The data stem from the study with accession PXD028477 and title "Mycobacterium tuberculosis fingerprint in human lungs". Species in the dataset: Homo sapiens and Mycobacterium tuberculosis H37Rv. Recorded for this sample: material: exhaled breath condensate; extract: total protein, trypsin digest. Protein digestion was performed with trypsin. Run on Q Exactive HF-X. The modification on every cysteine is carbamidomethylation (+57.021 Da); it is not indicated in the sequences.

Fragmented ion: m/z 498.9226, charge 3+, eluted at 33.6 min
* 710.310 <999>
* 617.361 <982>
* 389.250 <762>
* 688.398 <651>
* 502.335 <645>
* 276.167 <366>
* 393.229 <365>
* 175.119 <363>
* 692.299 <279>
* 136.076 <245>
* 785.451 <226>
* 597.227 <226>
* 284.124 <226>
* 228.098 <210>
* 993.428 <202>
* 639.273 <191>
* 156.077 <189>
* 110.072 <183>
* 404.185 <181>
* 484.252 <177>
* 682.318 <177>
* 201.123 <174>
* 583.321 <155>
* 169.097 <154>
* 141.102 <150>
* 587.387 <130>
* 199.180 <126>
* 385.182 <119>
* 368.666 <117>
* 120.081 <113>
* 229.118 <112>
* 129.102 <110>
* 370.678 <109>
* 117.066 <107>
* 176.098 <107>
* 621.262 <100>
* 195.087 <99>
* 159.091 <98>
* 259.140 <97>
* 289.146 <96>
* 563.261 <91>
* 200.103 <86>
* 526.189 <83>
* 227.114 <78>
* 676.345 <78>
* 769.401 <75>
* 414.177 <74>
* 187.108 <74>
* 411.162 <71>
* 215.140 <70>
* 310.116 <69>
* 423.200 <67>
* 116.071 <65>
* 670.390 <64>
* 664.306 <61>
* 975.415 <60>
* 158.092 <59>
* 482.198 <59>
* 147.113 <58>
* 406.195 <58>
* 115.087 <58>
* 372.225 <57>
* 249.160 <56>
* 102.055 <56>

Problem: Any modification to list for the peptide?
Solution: No, nothing to report.

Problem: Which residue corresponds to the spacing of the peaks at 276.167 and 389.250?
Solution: Gap 113.083: leucine or isoleucine (L/I), residue mass 113.084.

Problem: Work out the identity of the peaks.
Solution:
| m/z | ion |
|---|---|
| 710.310 | b7 |
| 617.361 | y5 |
| 389.250 | y3 |
| 688.398 | y6 |
| 502.335 | y4 |
| 276.167 | y2 |
| 393.229 | y7(2+) |
| 175.119 | y1 |
| 692.299 | b7-18 |
| 785.451 | y7 |
| 284.124 | int. DAP |
| 993.428 | b10 |
| 639.273 | b6 |
| 110.072 | imm H |
| 404.185 | b8(2+) |
| 682.318 | a7 |
| 201.123 | a2 |
| 169.097 | int. AP |
| 141.102 | int. AP-28 |
| 229.118 | b2 |
| 621.262 | b6-18 |
| 195.087 | int. GH |
| 259.140 | y2-17 |
| 411.162 | int. DGHT |
| 215.140 | int. LT |
| 310.116 | int. DGH |
| 423.200 | b4 |
| 670.390 | y6-18 |
| 975.415 | b10-18 |
| 158.092 | y1-17 |
| 372.225 | y3-17 |

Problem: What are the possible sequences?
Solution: LDGHTDAPADLLTR (prob. 99%)